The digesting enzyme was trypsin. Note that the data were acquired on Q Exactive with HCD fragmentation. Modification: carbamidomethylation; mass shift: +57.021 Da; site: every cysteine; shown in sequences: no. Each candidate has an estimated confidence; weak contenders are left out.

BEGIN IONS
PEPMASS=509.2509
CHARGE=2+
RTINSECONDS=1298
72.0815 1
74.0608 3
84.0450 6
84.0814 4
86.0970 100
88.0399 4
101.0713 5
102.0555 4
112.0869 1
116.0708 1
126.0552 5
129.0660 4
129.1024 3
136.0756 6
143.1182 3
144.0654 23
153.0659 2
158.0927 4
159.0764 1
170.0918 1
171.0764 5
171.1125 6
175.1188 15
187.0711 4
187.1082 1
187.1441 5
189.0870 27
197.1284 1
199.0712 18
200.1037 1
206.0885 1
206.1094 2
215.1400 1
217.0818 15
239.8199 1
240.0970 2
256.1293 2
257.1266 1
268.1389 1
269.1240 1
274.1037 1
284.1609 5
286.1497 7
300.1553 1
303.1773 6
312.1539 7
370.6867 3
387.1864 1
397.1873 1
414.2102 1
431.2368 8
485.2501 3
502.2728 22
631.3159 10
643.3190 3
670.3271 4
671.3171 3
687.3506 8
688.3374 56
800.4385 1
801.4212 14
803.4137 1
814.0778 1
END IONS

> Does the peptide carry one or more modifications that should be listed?
Yes. Modification list: deamidation on Q5.

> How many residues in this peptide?
A total of 9 residues.

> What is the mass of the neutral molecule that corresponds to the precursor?
1016.487 Da; that is (m/z − 1.00728) times 2.

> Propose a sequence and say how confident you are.
DTLGQ(+0.98)AQQR
Est. probability: 99%

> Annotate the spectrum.
  86.0970 immonium L/I
  688.3374 y6
  189.0870 a2
  502.2728 y4
  199.0712 b2-H2O
  217.0818 b2
  175.1188 y1
  801.4212 y7
  631.3159 y5
  431.2368 y3
  286.1497 y2-NH3
  312.1539 b3-H2O
  171.1125 int. LG
  84.0450 immonium Q-NH3
  303.1773 y2
  187.1441 int. TL-CO
  101.0713 immonium Q
  187.0711 int. GQ(+0.98)
  88.0399 a1
  158.0927 y1-NH3
  671.3171 y6-NH3
  74.0608 immonium T
  485.2501 y4-NH3
  143.1182 int. LG-CO
  414.2102 y3-NH3
  159.0764 int. GQ(+0.98)-CO
  300.1553 int. LGQ(+0.98)
  200.1037 int. AQ
  112.0869 immonium R-NH3
  387.1864 b4
  197.1284 int. TL-H2O
  257.1266 int. QQ
  215.1400 int. TL

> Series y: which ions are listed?
y1, y2, y3, y4, y5, y6 and y7.